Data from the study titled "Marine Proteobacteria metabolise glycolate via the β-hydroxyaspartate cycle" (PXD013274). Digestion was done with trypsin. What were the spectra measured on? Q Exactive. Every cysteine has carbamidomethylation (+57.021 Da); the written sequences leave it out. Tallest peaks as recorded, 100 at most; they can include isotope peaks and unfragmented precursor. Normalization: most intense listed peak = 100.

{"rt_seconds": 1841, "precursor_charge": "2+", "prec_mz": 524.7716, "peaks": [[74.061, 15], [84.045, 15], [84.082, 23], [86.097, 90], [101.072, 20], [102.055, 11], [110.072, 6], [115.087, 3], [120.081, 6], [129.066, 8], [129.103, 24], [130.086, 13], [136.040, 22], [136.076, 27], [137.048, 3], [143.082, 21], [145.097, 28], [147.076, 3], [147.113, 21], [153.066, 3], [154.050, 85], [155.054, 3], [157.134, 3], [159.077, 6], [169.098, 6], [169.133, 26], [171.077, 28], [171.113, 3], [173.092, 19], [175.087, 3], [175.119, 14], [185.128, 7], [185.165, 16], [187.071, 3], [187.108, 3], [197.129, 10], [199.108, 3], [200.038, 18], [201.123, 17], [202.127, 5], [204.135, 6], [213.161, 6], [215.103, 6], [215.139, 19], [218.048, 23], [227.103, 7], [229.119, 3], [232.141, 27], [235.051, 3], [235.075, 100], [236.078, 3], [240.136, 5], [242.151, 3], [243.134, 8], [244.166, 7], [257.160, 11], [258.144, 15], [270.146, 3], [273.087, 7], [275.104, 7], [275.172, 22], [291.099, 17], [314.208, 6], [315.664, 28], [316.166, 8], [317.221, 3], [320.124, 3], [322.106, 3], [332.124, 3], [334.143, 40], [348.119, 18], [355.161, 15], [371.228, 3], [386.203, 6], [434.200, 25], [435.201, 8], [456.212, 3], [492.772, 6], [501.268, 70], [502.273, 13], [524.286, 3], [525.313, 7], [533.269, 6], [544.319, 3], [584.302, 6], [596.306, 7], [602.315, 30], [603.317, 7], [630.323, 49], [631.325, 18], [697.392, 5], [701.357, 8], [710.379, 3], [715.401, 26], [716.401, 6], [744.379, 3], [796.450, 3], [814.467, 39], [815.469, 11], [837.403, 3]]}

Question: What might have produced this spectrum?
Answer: SM(ox)VLTPEQK (confidence 0.99)

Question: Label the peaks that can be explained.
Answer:
Imm-T	74.06
Imm-E-H2O	84.05
Imm-K-NH3	84.08
Imm-L/I	86.10
Imm-Q	101.07
Imm-E	102.06
y1-H2O	129.10
y1-NH3	130.09
y1	147.11
b2-CH4SO	171.08
b2	235.08
b2+i	236.08
y2-H2O	257.16
y2-NH3	258.14
b3-CH4SO	270.15
y2	275.17
VLT internal	314.21
b3	334.14
PEQ internal	355.16
y3-H2O	386.20
TPEQ internal	456.21
precursor-CH4SO²⁺	492.77
y4	501.27
y4+i	502.27
y5-H2O	584.30
y5	602.32
y5+i	603.32
y6-H2O	697.39
y6	715.40
y6+i	716.40
y7-H2O	796.45
y7	814.47
y7+i	815.47

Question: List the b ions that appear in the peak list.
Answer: b2 and b3.